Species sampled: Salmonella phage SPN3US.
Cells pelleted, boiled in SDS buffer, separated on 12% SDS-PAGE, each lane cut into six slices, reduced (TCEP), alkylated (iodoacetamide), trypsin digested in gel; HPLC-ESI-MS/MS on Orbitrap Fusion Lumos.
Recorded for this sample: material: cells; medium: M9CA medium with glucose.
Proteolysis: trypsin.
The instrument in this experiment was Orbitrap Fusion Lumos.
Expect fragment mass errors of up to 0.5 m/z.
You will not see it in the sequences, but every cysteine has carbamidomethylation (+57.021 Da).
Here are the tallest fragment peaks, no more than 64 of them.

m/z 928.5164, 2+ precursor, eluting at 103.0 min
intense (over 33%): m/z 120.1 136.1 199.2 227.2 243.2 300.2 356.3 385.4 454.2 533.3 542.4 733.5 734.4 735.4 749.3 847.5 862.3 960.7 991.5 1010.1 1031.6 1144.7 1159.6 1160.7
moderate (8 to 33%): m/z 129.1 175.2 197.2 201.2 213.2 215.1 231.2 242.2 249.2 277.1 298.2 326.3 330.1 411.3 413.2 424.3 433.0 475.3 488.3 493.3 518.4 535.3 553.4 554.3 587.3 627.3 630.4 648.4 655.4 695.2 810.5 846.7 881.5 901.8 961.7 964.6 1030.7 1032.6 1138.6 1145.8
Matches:
#1 YGTEYVIALIPLGGYVK	0.60
#2 anything else	0.40
Explained peaks: y_1-H2O 129.1; b_4-H2O 433.0; b_6-H2O 695.2; y_7 733.5; y_8 846.7; y_10 1030.7